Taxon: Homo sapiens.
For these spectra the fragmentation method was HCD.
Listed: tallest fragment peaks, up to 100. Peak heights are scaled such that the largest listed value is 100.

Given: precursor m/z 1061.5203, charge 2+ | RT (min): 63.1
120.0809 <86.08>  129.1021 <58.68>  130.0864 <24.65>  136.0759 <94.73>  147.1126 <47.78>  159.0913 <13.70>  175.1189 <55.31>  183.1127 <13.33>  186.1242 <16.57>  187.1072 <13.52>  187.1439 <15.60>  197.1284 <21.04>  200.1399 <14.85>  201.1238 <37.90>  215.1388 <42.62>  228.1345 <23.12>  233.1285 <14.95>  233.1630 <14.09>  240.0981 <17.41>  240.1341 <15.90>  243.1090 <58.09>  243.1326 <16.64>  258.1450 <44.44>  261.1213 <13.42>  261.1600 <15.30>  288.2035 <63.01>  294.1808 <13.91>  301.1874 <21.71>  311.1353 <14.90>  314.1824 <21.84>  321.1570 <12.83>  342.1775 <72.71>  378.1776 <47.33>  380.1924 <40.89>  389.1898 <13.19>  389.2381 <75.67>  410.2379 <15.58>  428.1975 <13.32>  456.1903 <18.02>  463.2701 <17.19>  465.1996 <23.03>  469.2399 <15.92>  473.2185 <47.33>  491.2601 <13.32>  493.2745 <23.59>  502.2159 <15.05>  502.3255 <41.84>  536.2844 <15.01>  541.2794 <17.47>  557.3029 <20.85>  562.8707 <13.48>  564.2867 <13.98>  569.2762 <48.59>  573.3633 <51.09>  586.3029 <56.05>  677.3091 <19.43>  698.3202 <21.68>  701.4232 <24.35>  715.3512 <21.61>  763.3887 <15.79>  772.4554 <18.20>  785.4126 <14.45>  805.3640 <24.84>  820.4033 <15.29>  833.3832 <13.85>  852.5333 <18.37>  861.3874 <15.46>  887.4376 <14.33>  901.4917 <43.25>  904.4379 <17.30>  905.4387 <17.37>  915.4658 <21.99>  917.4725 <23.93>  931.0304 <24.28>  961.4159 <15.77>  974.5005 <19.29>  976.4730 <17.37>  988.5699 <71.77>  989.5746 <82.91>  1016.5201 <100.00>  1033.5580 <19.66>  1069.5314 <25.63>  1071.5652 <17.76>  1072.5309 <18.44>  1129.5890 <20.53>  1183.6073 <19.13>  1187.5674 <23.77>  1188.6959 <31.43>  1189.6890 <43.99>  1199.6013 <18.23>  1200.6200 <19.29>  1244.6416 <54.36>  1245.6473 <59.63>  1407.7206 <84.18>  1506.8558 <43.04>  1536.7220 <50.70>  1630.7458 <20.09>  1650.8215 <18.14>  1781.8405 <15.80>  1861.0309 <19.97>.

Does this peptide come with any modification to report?
No, none to report.

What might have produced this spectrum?
1. GANVMLEYDIDEAQALLEK, probability 99%

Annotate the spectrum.
129.10 (y1-H2O); 130.09 (y1-NH3); 136.08 (immonium Y); 147.11 (y1); 243.11 (b3); 258.15 (y2-H2O); 314.18 (a4); 342.18 (b4); 389.24 (y3); 456.19 (b5-NH3); 473.22 (b5); 502.33 (y4); 569.28 (b6-NH3); 573.36 (y5); 586.30 (b6); 698.32 (b7-NH3); 701.42 (y6); 715.35 (b7); 772.46 (y7); 861.39 (b8-NH3); 901.49 (y8); 1016.52 (y9); 1129.59 (y10); 1244.64 (y11); 1245.65 (y11 isotope); 1407.72 (y12); 1536.72 (y13)

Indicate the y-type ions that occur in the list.
y1, y3, y4, y5, y6, y7, y8, y9, y10, y11, y12 and y13.

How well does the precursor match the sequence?
Compared with the calculated m/z (1061.5223), the error amounts to -1.9 ppm.

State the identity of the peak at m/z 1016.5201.
The peak at m/z 1016.5201 is the ion y9, which here means the last 9 residues (DEAQALLEK), charge 1+.